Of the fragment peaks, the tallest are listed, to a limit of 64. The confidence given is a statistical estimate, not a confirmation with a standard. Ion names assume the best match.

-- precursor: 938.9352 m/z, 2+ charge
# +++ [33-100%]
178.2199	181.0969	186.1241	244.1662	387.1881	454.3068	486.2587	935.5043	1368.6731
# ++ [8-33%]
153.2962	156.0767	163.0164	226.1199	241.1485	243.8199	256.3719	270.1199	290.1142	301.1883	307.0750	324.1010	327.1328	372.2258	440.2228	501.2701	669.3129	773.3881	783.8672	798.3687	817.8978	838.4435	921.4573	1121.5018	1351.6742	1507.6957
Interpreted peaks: 1368.67 is y(12) | 440.22 is y(4) | 324.10 is b(2) | 156.08 is y(1) | 270.12 is y(2) | 773.39 is y(7)
Putative IDs:
1. YC(cam)GKPYTYAYGLGLNH, 0.90
Modified residues: carbamidomethylation on C2
Molecular formula: C87H121N21O24S
Calculated monoisotopic mass: 1875.8614 Da
Precursor error: -3.0 ppm
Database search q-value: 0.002
Protein match: Retinoid isomerohydrolase (RPE65, Q16518)
Position in protein: 426-441
Protein's organism: Homo sapiens
Measured neutral mass: 1875.856 Da

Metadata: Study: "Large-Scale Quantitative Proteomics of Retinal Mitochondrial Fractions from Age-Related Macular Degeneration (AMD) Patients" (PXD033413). Taxonomy: Homo sapiens. The sample: material: retinal pigment epithelium, organelle-enriched fraction; clinical group: no AMD (Minnesota Grading System stage 1). Digestion of the proteins employed trypsin. Measurements were performed with Orbitrap Fusion Lumos as the instrument.